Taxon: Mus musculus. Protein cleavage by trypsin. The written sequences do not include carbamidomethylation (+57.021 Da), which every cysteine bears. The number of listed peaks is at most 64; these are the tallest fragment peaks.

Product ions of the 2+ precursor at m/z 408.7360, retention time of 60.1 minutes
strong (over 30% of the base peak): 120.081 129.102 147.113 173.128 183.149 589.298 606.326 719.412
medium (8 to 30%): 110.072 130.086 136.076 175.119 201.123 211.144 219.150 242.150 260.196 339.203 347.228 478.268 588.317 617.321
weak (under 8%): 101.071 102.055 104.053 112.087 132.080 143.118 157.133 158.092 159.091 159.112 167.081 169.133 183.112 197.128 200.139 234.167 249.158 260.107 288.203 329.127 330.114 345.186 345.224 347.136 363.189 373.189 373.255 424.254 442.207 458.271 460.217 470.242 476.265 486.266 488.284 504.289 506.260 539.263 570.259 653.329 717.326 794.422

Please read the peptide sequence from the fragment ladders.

Precursor: m/z 408.7360; charge: 2+; neutral mass: 815.457 Da.

y ions: C-terminus first, starting mass water plus a proton (19.018):
y1 147.113: +128.095 = K
y2 260.196: +113.083 = L/I
y3 347.228: +87.032 = S
y4 478.268: +131.040 = M
y5 606.326: +128.058 = Q
y6 719.412: +113.086 = L/I
Remainder from the last y ion to MH+: 97.05 = P

b-ion ladder, read starting at the N-terminus, from a single proton (1.007):
b2 211.144: +210.137 = tentatively L/I + P, order unknown
b3 339.203: +128.059 = Q
b4 470.242: +131.039 = M
What remains between the final b ion and the whole peptide (MH+, less water)? 328.21 = a gap of unknown composition

Peptide: PIQMSLK | calculated mass: 815.458 Da. The steps do not tell L from I, so the letters chosen there are not shown by the ladders.

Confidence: 99%
Ions assigned: {"imm(Q)": 101.071, "imm(M)": 104.053, "y_1-H2O": 129.102, "y_1-NH3": 130.086, "y_1": 147.113, "internal-SL-CO": 173.128, "internal-SL-H2O": 183.112, "a_2": 183.149, "internal-SL": 201.123, "b_2": 211.144, "internal-IQ": 242.150, "internal-QM": 260.107, "y_2": 260.196, "internal-QMS-H2O": 329.127, "b_3": 339.203, "internal-QMS": 347.136, "y_3": 347.228, "internal-IQM": 373.189, "b_4": 470.242, "y_4": 478.268, "b_5-H2O": 539.263, "y_5-H2O": 588.317, "y_5-NH3": 589.298, "y_5": 606.326, "b_6-NH3": 653.329, "y_6": 719.412}